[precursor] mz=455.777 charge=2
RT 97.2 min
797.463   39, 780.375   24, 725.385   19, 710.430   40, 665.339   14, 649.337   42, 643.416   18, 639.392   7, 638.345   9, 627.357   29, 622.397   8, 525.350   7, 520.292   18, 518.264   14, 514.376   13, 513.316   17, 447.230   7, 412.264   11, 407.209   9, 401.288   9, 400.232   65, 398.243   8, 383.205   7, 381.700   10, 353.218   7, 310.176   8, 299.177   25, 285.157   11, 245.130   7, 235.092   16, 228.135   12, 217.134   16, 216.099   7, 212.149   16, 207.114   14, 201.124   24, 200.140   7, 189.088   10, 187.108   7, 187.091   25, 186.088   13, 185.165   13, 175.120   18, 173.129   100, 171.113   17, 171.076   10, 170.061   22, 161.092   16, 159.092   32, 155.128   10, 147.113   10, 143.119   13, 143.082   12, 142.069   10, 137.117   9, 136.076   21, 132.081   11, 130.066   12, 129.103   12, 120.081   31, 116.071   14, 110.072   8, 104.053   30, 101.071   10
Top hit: LGLNLPAGR (toss-up); else IGLNLPAGR (toss-up)
The I/L forms fit the peaks equally well.
Precursor neutral mass: 909.539 Da
Assignments (first sequence):
- y1, 175.120
- y4, 400.232
- y5, 513.316
- y6, 627.357
- y8, 797.463
- b2, 171.113
- b4, 398.243
- y4-NH3, 383.205
- a2, 143.119

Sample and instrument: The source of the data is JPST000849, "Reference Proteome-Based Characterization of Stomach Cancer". Sample: Homo sapiens. Recorded for this sample: strain: MKN-74; material: cells; health: stomach cancer; fraction: fraction 7. The peptides result from digestion with trypsin. The instrument in this experiment was Q Exactive; ions were fragmented by HCD.